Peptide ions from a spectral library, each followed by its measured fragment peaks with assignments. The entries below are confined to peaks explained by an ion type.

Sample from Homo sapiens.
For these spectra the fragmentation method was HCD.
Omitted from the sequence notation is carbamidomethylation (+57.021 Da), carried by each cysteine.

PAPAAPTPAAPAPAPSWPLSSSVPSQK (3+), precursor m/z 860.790
MZ 141.103 INT 14 <a2>
MZ 159.092 INT 47 <W immonium>
MZ 169.098 INT 30 <b2>
MZ 183.150 INT 11 <internal-PL-28>
MZ 185.093 INT 10 <internal-PS>
MZ 211.145 INT 7 <internal-PL>
MZ 240.135 INT 22 <internal-APA>
MZ 266.151 INT 10 <b3>
MZ 275.174 INT 6 <y2>
MZ 298.177 INT 5 <internal-PLS>
MZ 337.188 INT 26 <b4>
MZ 362.205 INT 7 <y3>
MZ 367.199 INT 6 <internal-APTP>
MZ 371.173 INT 10 <internal-PSW>
MZ 380.231 INT 11 <a5>
MZ 408.225 INT 35 <b5>
MZ 438.235 INT 14 <internal-PAAPT>
MZ 441.248 INT 7 <y4-18>
MZ 459.258 INT 97 <y4>
MZ 515.284 INT 27 <y10^2+>
MZ 535.293 INT 3 <internal-PAAPTP>
MZ 539.264 INT 7 <internal-PAPSW>
MZ 558.328 INT 6 <y5>
MZ 588.319 INT 6 <b7-18>
MZ 606.329 INT 29 <b7>
MZ 608.326 INT 12 <y11^2+>
MZ 645.363 INT 7 <y6>
MZ 700.367 INT 25 <y13^2+>
MZ 732.388 INT 11 <y7>
MZ 774.416 INT 20 <b9>
MZ 784.412 INT 10 <y15^2+>
MZ 819.423 INT 30 <y8>
MZ 827.440 INT 7 <b10-18>
MZ 845.455 INT 42 <b10>
MZ 932.510 INT 14 <y9>
MZ 1013.544 INT 49 <b12>
MZ 1029.561 INT 100 <y10>
MZ 1153.645 INT 5 <a14>
MZ 1181.637 INT 42 <b14>
MZ 1215.645 INT 11 <y11>
MZ 1347.707 INT 9 <b16-18>
MZ 1365.730 INT 7 <b16>
MZ 1399.729 INT 18 <y13>
Posterior probability: 99%

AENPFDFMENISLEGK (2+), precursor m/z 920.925
MZ 120.081 INT 100 <F immonium>
MZ 129.102 INT 41 <y1-18>
MZ 130.086 INT 13 <y1-17>
MZ 147.113 INT 11 <y1>
MZ 173.092 INT 8 <a2>
MZ 201.087 INT 33 <b2>
MZ 201.123 INT 9 <internal-IS>
MZ 204.134 INT 38 <y2>
MZ 244.092 INT 8 <internal-EN>
MZ 315.130 INT 16 <b3>
MZ 315.168 INT 28 <y3-18>
MZ 333.178 INT 15 <y3>
MZ 360.154 INT 39 <internal-PFD>
MZ 446.259 INT 14 <y4>
MZ 533.291 INT 57 <y5>
MZ 760.416 INT 17 <y7>
MZ 763.867 INT 36 <y13^2+>
MZ 889.460 INT 43 <y8>
MZ 1020.495 INT 38 <y9>
MZ 1167.564 INT 46 <y10>
MZ 1282.601 INT 21 <y11>
Posterior probability: 99%

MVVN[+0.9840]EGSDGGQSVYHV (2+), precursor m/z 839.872
MZ 136.076 INT 7 <Y immonium>
MZ 187.107 INT 4 <internal-SV>
MZ 203.121 INT 100 <a2>
MZ 215.103 INT 9 <internal-VN[+0.9840]>
MZ 216.098 INT 4 <internal-QS>
MZ 217.081 INT 5 <internal-N[+0.9840]E-28>
MZ 231.116 INT 87 <b2>
MZ 245.077 INT 9 <internal-N[+0.9840]E>
MZ 255.145 INT 40 <y2>
MZ 301.129 INT 10 <internal-YH>
MZ 330.184 INT 9 <b3>
MZ 344.146 INT 8 <internal-VN[+0.9840]E>
MZ 400.197 INT 5 <y3-18>
MZ 418.208 INT 30 <y3>
MZ 487.230 INT 4 <internal-SVYH>
MZ 517.276 INT 9 <y4>
MZ 604.310 INT 10 <y5>
MZ 789.393 INT 7 <y7>
MZ 846.410 INT 14 <y8>
MZ 961.440 INT 10 <y9>
MZ 1048.469 INT 8 <y10>
MZ 1087.485 INT 4 <y11-18>
MZ 1105.492 INT 24 <y11>
MZ 1216.533 INT 4 <y12-18>
MZ 1234.527 INT 9 <y12>
MZ 1349.557 INT 18 <y13>
MZ 1448.627 INT 10 <y14>
Posterior probability: 99%

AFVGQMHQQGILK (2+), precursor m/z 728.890
MZ 110.072 INT 8 <H immonium>
MZ 120.081 INT 94 <F immonium>
MZ 129.102 INT 37 <y1-18>
MZ 130.086 INT 27 <y1-17>
MZ 147.113 INT 45 <y1>
MZ 186.089 INT 13 <internal-GQ>
MZ 191.118 INT 74 <a2>
MZ 219.112 INT 100 <b2>
MZ 219.147 INT 5 <internal-FV-28>
MZ 247.143 INT 5 <internal-FV>
MZ 260.196 INT 48 <y2>
MZ 285.155 INT 15 <internal-VGQ>
MZ 318.180 INT 10 <b3>
MZ 412.243 INT 5 <y7^2+>
MZ 430.302 INT 13 <y4>
MZ 503.264 INT 9 <b5>
MZ 533.282 INT 5 <y9-17^2+>
MZ 541.335 INT 8 <y5-17>
MZ 558.366 INT 16 <y5>
MZ 561.790 INT 8 <y10-17^2+>
MZ 570.300 INT 47 <y10^2+>
MZ 619.836 INT 42 <y11^2+>
MZ 669.400 INT 16 <y6-17>
MZ 686.418 INT 23 <y6>
MZ 693.370 INT 9 <y12^2+>
MZ 720.371 INT 9 <p-17^2+>
MZ 743.369 INT 5 <a7>
MZ 771.355 INT 11 <b7>
MZ 823.479 INT 53 <y7>
MZ 899.423 INT 8 <b8>
MZ 954.520 INT 30 <y8>
MZ 1027.476 INT 14 <b9>
MZ 1084.493 INT 21 <b10>
MZ 1139.598 INT 54 <y10>
MZ 1197.578 INT 29 <b11>
MZ 1310.663 INT 8 <b12>
Posterior probability: 99%